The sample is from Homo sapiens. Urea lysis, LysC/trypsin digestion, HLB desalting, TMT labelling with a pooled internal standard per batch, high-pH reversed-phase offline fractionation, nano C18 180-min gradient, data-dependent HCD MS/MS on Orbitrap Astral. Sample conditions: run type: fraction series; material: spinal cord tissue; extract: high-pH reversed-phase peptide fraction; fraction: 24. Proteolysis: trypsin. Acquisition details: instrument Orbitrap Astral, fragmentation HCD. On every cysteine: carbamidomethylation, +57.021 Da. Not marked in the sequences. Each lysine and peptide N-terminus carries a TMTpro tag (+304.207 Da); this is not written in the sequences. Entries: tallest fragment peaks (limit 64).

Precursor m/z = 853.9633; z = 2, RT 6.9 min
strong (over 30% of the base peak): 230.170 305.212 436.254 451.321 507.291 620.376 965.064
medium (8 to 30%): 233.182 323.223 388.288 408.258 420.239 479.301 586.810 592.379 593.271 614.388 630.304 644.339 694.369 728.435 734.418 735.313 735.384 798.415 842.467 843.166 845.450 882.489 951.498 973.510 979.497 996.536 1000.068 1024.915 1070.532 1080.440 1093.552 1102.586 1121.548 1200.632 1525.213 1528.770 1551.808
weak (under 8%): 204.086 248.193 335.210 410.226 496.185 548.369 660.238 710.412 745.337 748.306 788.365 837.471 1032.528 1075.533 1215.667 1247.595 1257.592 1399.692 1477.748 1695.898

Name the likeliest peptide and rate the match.
MALNMNNYK
Confidence: 99%

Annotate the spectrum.
  507.291 b2
  436.254 b1
  620.376 b3
  305.212 tag ion
  451.321 y1
  734.418 b4
  842.467 y4
  728.435 y3
  592.379 a3
  479.301 a2
  614.388 y2
  1200.632 y7
  979.497 b6
  845.450 prec-17^2+
  973.510 y5
  408.258 a1
  1093.552 b7
  1070.532 y6-17
  710.412 y3-18
  1075.533 b7-18

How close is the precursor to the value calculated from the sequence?
m/z (calc) = 853.9643; error = -1.2 ppm.